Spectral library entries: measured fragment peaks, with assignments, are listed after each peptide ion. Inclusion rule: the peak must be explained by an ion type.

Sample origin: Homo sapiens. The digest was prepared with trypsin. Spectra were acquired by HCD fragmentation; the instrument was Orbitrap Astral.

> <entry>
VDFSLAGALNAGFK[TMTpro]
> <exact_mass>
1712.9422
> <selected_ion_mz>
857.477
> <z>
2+
Mass;I(rel);Annotation
120.080;30;immonium F
187.108;21;a(2)
200.102;32;int AGA
215.102;77;b(2)
272.158;18;int SLA
305.213;42;cleaved tag
332.123;50;int DFS-H2O
350.132;53;int DFS
362.174;46;b(3)
431.190;33;b(4)-H2O
451.318;100;y(1)
598.384;26;y(2)
637.400;24;y(3)-H2O
655.406;92;y(3)
726.445;75;y(4)
840.490;88;y(5)
953.573;25;y(6)
1059.532;43;b(11)
Chance of being right: 0.99